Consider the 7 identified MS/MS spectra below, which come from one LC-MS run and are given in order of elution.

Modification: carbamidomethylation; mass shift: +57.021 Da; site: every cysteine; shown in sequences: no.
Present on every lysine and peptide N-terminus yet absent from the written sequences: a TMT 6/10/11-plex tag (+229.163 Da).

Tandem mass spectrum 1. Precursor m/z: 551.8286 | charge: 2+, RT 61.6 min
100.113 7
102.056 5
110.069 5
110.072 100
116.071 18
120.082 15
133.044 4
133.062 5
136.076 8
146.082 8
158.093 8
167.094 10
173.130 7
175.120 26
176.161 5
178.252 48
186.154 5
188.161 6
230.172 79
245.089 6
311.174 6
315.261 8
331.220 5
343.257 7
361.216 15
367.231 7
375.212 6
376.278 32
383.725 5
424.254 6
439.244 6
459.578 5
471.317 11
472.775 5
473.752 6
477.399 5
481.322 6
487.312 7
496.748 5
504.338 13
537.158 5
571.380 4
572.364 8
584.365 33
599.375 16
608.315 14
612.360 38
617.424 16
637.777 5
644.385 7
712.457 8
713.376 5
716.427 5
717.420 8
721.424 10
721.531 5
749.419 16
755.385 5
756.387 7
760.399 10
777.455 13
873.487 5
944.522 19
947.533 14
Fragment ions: 175.120 (y1); 760.399 (y6); 343.257 (b1); 471.317 (b2); 599.375 (b3); 712.457 (b4); 158.093 (y1-NH3); 315.261 (a1); 571.380 (a3); 102.056 (Imm-E); 230.172 (intact tag)
Possible sequences:
1) IQQISER (90%)

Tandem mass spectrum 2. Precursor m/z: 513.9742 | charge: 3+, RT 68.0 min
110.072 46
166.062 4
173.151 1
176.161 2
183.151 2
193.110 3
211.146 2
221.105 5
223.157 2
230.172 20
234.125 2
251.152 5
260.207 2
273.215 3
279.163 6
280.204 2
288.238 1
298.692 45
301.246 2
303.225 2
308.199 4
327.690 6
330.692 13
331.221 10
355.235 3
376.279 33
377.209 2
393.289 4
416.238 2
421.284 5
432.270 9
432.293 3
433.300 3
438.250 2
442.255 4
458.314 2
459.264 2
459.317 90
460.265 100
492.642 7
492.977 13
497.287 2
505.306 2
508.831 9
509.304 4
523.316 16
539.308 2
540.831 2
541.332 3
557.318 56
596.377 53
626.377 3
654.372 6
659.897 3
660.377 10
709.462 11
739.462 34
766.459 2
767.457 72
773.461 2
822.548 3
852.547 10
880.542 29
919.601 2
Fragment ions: 376.279 (y1); 523.316 (y2); 660.377 (y3); 330.692 (y3++); 773.461 (y4); 540.831 (y7++); 331.221 (b1); 460.265 (b2); 557.318 (b3); 654.372 (b4); 767.457 (b5); 880.542 (b6); 509.304 (b7++); 459.317 (y2-CH4SO); 505.306 (y2-H2O); 596.377 (y3-CH4SO); 298.692 (y3-CH4SO++); 709.462 (y4-CH4SO); 822.548 (y5-CH4SO); 919.601 (y6-CH4SO); 508.831 (y7-CH4SO++); 442.255 (b2-H2O); 539.308 (b3-H2O); 303.225 (a1); 432.270 (a2); 626.377 (a4); 739.462 (a5); 852.547 (a6); 492.642 (precursor-CH4SO+++); 183.151 (internal PL-CO); 211.146 (internal PL); 223.157 (internal IH-CO); 251.152 (internal IH); 308.199 (internal PPL); 421.284 (internal PPLI); 110.072 (Imm-H); 230.172 (intact tag); 541.332 (y7++ isotope)
Possible sequences:
1) TEPPLIHM(ox)K (99%)

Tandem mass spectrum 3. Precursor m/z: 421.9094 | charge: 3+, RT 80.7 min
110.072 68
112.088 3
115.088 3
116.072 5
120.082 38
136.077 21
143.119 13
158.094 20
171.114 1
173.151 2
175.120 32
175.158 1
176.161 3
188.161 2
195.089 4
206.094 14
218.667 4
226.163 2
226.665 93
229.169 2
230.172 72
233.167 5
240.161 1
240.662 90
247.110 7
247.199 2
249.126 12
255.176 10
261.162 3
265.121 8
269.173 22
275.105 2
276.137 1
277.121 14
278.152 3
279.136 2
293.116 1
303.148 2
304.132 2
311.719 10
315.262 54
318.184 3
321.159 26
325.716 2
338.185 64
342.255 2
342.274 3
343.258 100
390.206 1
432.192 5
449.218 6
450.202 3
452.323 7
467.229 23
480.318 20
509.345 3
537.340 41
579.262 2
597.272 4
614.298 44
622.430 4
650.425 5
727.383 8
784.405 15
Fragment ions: 175.120 (y1); 338.185 (y2); 467.229 (y3); 614.298 (y4); 727.383 (y5); 784.405 (y6); 343.258 (b1); 480.318 (b2); 240.662 (b2++); 537.340 (b3); 269.173 (b3++); 650.425 (b4); 325.716 (b4++); 158.094 (y1-NH3); 321.159 (y2-NH3); 449.218 (y3-H2O); 450.202 (y3-NH3); 597.272 (y4-NH3); 315.262 (a1); 452.323 (a2); 509.345 (a3); 622.430 (a4); 143.119 (internal GL-CO); 171.114 (internal GL); 195.089 (internal HG); 233.167 (internal LF-CO); 249.126 (internal FE-CO); 261.162 (internal LF); 265.121 (internal EY-CO); 275.105 (internal EY-H2O); 277.121 (internal FE); 293.116 (internal EY); 318.184 (internal GLF); 390.206 (internal LFE); 110.072 (Imm-H); 112.088 (Imm-R-NH3); 120.082 (Imm-F); 136.077 (Imm-Y); 230.172 (intact tag)
Possible sequences:
1) IHGLFEYR (99%)

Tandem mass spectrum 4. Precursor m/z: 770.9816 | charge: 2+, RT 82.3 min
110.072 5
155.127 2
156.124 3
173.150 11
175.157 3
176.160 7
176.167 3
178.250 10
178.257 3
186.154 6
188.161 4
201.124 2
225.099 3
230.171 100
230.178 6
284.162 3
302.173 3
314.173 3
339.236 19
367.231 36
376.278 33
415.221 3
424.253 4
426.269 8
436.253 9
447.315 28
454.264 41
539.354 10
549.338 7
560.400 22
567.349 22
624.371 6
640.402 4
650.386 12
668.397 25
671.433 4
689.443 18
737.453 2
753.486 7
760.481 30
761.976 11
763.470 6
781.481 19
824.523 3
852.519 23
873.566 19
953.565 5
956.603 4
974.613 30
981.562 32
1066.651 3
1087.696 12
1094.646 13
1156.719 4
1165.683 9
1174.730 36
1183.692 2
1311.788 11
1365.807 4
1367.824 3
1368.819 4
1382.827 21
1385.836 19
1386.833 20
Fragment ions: 376.278 (y1); 447.315 (y2); 560.400 (y3); 689.443 (y4); 760.481 (y5); 873.566 (y6); 974.613 (y7); 1087.696 (y8); 1174.730 (y9); 367.231 (b1); 454.264 (b2); 567.349 (b3); 668.397 (b4); 781.481 (b5); 852.519 (b6); 981.562 (b7); 1094.646 (b8); 1165.683 (b9); 671.433 (y4-H2O); 956.603 (y7-H2O); 1156.719 (y9-H2O); 436.253 (b2-H2O); 549.338 (b3-H2O); 650.386 (b4-H2O); 763.470 (b5-H2O); 339.236 (a1); 426.269 (a2); 539.354 (a3); 640.402 (a4); 753.486 (a5); 824.523 (a6); 953.565 (a7); 1066.651 (a8); 761.976 (precursor-H2O++); 201.124 (internal SI); 284.162 (internal SIT-H2O); 302.173 (internal SIT); 314.173 (internal LAE); 415.221 (internal TLAE); 110.072 (Imm-H); 230.171 (intact tag)
Possible sequences:
1) HSITLAELAK (99%)

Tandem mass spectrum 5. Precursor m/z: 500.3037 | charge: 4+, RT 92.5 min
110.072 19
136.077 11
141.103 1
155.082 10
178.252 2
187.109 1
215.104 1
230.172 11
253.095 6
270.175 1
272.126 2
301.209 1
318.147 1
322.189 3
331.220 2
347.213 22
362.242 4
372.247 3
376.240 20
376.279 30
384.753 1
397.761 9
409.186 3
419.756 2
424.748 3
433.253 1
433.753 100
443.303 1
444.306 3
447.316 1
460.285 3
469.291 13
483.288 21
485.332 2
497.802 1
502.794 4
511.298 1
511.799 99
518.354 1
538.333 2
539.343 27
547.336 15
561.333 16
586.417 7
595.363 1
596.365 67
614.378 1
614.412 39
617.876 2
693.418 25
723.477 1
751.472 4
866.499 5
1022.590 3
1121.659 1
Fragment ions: 376.279 (y1); 539.343 (y2); 270.175 (y2++); 596.365 (y3); 693.418 (y4); 347.213 (y4++); 331.220 (b1); 444.306 (b2); 614.412 (b4); 751.472 (b5); 376.240 (b5++); 866.499 (b6); 433.753 (b6++); 483.288 (b7++); 1022.590 (b8); 511.799 (b8++); 1121.659 (b9); 561.333 (b9++); 617.876 (b10++); 424.748 (b6-H2O++); 502.794 (b8-H2O++); 586.417 (a4); 723.477 (a5); 155.082 (internal PG); 187.109 (internal DV-CO); 215.104 (internal DV); 253.095 (internal HD); 272.126 (internal DVG); 318.147 (internal PGY); 409.186 (internal HDVG); 110.072 (Imm-H); 136.077 (Imm-Y); 230.172 (intact tag)
Possible sequences:
1) TLGLHDVGVLAPGYK (99%)

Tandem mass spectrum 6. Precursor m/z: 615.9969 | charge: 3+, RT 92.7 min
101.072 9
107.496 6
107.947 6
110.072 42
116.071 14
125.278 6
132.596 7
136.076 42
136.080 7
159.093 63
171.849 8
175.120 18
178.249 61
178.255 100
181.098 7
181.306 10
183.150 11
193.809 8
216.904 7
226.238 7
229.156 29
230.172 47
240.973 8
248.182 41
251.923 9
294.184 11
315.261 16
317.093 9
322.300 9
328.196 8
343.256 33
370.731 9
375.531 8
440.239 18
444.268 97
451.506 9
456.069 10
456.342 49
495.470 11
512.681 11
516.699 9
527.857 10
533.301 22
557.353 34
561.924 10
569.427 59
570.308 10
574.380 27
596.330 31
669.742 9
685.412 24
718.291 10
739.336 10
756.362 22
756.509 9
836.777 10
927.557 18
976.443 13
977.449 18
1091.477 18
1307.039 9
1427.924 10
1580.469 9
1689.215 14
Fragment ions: 175.120 (y1); 440.239 (y3); 596.330 (y5); 756.362 (y6); 976.443 (y8); 1091.477 (y9); 343.256 (b1); 456.342 (b2); 569.427 (b3); 927.557 (b6); 739.336 (y6-NH3); 315.261 (a1); 101.072 (Imm-Q); 110.072 (Imm-H); 136.076 (Imm-Y); 159.093 (Imm-W); 230.172 (intact tag)
Possible sequences:
1) IILWDGYCGVHQR (99%)

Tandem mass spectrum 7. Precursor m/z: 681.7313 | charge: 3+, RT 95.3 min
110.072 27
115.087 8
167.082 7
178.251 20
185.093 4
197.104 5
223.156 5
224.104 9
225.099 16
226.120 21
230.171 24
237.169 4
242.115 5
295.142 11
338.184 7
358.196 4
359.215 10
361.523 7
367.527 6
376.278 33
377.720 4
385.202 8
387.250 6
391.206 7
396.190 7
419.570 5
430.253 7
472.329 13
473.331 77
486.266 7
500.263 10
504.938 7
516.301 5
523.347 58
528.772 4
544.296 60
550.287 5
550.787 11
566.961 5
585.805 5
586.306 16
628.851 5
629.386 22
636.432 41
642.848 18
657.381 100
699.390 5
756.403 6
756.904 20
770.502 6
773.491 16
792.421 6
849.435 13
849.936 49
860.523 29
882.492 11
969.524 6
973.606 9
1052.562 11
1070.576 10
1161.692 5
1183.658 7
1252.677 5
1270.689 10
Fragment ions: 376.278 (y1); 523.347 (y2); 636.432 (y3); 773.491 (y4); 387.250 (y4++); 860.523 (y5); 973.606 (y6); 1161.692 (y8); 359.215 (b1); 430.253 (b2); 544.296 (b3); 657.381 (b4); 882.492 (b6); 969.524 (b7); 1070.576 (b8); 1183.658 (b9); 1270.689 (b10); 1052.562 (b8-H2O); 1252.677 (b10-H2O); 516.301 (a3); 629.386 (a4); 197.104 (internal SH-CO); 225.099 (internal SH); 226.120 (internal PQ); 338.184 (internal ISH); 110.072 (Imm-H); 230.171 (intact tag)
Possible sequences:
1) EANLPQSTISHLFK (99%)

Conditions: The sample originates from Desulfitobacterium hafniense DCB-2. Protease: trypsin. Spectra were acquired by HCD fragmentation; the instrument was Orbitrap Fusion Lumos.